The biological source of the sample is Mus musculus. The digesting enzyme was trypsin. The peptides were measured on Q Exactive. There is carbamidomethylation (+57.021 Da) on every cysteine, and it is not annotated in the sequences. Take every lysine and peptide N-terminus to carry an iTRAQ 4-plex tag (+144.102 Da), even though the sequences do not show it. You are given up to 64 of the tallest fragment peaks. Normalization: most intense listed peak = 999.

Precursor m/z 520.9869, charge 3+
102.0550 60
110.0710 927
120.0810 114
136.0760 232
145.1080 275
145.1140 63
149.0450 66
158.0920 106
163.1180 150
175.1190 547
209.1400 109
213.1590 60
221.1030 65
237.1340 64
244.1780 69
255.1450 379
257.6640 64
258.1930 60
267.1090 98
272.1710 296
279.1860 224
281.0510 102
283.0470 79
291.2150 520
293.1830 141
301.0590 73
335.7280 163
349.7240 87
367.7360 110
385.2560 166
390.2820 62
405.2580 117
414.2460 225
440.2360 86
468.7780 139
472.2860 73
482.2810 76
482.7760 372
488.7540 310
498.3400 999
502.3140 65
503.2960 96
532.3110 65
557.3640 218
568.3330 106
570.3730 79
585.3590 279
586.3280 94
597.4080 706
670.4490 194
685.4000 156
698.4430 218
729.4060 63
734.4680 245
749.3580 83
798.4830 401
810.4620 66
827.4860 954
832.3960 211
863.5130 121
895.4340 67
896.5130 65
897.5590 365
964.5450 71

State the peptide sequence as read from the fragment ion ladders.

From precursor m/z 520.9869 and charge 3+, the neutral mass comes to 1559.939 Da.

We read the y series from the C-terminus, starting from water plus a proton (19.018):
y1 175.1190: +156.1012 = R
y2 272.1710: +97.0520 = P
y3 385.2560: +113.0850 = L/I
y4 498.3400: +113.0840 = L/I
y5 597.4080: +99.0680 = V
y6 734.4680: +137.0600 = H
y7 863.5130: +129.0450 = E
The whole peptide (MH+) lies 697.43 above the last y ion, matching a stretch that the mass alone does not identify

The b ladder begins at 1.007 (a proton) and is read from the N-terminus:
b(n) 585.3590: +584.3517 = a stretch that the mass alone does not identify
b(n) 698.4430: +113.0840 = L/I
b(n) 827.4860: +129.0430 = E
b(n) 964.5450: +137.0590 = H

These singly charged ions give only part of the sequence: [gap 584.3517]LEHVLLPR. Leu and Ile weigh the same, so both are written L.

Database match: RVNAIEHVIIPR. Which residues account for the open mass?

584.3517: (itraq4)-RVNA, 584.352 by calculation
Total: 1559.938 Da calculated, 1559.939 Da from the precursor.

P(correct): 0.99
Peak annotations: 498.3400 (y_4), 827.4860 (b_6), 110.0710 (imm. H), 597.4080 (y_5), 175.1190 (y_1), 255.1450 (y_2-NH3), 482.7760 (b_7²⁺), 272.1710 (y_2), 585.3590 (b_4), 145.1080 (intact tag), 734.4680 (y_6), 414.2460 (b_6²⁺), 698.4430 (b_5), 557.3640 (a_4), 670.4490 (a_5), 385.2560 (y_3), 293.1830 (b_4²⁺), 863.5130 (y_7), 367.7360 (y_6²⁺), 209.1400 (internal HV-CO), 158.0920 (y_1-NH3), 568.3330 (b_4-NH3), 267.1090 (internal EH), 349.7240 (b_5²⁺), 964.5450 (b_7), 810.4620 (b_6-NH3), 532.3110 (b_8²⁺), 257.6640 (b_3²⁺), 237.1340 (internal HV), 213.1590 (internal VI), 102.0550 (imm. E)